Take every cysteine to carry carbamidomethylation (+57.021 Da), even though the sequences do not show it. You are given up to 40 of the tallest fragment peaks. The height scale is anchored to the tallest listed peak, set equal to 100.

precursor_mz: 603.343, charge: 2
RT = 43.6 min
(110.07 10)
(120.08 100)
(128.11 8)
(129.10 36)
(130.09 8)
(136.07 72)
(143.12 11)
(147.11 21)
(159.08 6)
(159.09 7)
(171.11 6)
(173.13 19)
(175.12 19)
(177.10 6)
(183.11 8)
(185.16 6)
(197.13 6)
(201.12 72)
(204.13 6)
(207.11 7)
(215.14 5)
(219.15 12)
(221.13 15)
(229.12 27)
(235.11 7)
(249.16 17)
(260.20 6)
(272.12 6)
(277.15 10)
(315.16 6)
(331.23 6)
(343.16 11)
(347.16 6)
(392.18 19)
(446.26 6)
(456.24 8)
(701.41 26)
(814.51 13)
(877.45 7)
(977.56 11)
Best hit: DIYLVGVDALK - 0.99
Mods: none; Theoretical neutral mass: 1204.6703 Da; Backbone bonds with an ion: 7 of 10; Measured neutral mass: 1204.671 Da
Matched peaks: 147.11: y1; 260.20: y2; 331.23: y3; 446.26: y4; 701.41: y7; 977.56: y9; 229.12: b2; 392.18: b3; 129.10: y1-H2O; 130.09: y1-NH3; 201.12: a2; 249.16: int(IY-CO); 272.12: int(GVD); 277.15: int(IY); 343.16: int(GVDA); 136.07: Y immonium

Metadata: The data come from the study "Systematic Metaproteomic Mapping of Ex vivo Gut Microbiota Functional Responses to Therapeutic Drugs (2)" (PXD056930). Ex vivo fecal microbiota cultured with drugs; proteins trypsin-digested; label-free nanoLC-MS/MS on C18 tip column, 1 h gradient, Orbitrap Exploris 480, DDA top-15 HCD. Experimental condition: organism: human gut metagenome; material: feces (ex vivo cultured gut microbiota). Enzyme used for proteolysis: trypsin. Measured on Orbitrap Exploris 480 (HCD).